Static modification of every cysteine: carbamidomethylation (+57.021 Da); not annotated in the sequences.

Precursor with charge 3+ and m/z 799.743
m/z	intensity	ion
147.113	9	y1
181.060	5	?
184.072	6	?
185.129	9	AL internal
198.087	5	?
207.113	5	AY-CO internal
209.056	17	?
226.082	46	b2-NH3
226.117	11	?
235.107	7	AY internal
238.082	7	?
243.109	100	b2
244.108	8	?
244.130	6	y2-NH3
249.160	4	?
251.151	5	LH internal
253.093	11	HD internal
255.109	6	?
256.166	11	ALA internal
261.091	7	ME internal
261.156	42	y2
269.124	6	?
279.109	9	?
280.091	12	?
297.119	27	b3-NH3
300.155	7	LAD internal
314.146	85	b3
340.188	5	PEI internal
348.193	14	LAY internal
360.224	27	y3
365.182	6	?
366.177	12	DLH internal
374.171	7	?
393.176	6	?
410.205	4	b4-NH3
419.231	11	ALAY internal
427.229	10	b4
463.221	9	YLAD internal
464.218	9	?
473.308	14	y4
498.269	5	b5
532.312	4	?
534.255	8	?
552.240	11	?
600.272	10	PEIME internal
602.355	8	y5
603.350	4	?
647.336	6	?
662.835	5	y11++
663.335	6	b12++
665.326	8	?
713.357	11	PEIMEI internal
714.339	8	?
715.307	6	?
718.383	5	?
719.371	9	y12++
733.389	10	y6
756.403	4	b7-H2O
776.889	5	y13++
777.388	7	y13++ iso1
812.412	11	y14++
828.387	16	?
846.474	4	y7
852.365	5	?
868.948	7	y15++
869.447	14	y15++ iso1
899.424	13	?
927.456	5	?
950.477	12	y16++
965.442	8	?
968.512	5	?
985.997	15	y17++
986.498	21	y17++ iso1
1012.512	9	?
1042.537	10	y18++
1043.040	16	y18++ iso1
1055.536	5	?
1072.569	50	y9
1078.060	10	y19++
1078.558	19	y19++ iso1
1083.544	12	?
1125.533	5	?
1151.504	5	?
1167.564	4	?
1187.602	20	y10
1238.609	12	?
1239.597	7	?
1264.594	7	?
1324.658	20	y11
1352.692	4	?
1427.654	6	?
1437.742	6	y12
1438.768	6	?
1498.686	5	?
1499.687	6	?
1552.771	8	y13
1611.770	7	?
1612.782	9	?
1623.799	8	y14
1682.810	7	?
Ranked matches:
* NQALAYLADLHDPEIMEIVNK (99%)
Modifications: none; Molecular formula: C106H169N27O34S; Calculated mass: 2396.2046 Da; Protein: Aminopeptidase N (pepN, Q6MK88); Taxon: Bdellovibrio bacteriovorus; Observed mass: 2396.207 Da; Stretches of unproven order: N1-Q2, P13-E14

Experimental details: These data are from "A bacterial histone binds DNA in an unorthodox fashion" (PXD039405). Conditions of this sample: organism: Bdellovibrio bacteriovorus; material: cells; extract: whole cell extract; method: Q Exactive, HCD, 120 min gradient. Enzyme: trypsin. The method of fragmentation was HCD.